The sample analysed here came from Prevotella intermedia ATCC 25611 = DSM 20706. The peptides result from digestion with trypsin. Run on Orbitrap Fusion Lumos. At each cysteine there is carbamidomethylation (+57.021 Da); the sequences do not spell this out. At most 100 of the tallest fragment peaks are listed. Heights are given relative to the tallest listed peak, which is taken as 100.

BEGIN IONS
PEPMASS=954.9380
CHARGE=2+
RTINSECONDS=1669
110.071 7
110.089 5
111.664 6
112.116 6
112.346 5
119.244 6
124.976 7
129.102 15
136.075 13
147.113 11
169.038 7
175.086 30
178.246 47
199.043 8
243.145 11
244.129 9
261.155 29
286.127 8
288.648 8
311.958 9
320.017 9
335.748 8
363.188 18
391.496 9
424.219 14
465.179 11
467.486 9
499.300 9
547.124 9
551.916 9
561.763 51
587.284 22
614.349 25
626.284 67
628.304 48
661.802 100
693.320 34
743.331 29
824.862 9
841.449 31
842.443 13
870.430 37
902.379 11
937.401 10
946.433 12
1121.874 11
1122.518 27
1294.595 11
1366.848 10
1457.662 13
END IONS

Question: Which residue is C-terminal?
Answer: Lysine (K)

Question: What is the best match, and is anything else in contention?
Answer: ARGDIDIEHDEAYYNK, confident

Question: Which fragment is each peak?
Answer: b12^2 at 661.80, b11^2 at 626.28, b10^2 at 561.76, b6 at 628.30, b8 at 870.43, y2 at 261.16, b13^2 at 743.33, b10 at 1122.52, y4 at 587.28, y1-18 at 129.10, y3 at 424.22, imm(Y) at 136.08, precursor-17^2 at 946.43, y1 at 147.11, y2-18 at 243.15, b14^2 at 824.86, y2-17 at 244.13, imm(H) at 110.07

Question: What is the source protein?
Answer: TonB-dependent receptor (CTM59_01085, A0A2M8TLF8), residues 581 to 596 (other genes whose proteins hold it: 1).

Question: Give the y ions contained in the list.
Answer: y1, y2, y3 and y4.

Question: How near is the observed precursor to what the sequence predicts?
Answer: theoretical_mz=954.9398; error=-1.8 ppm.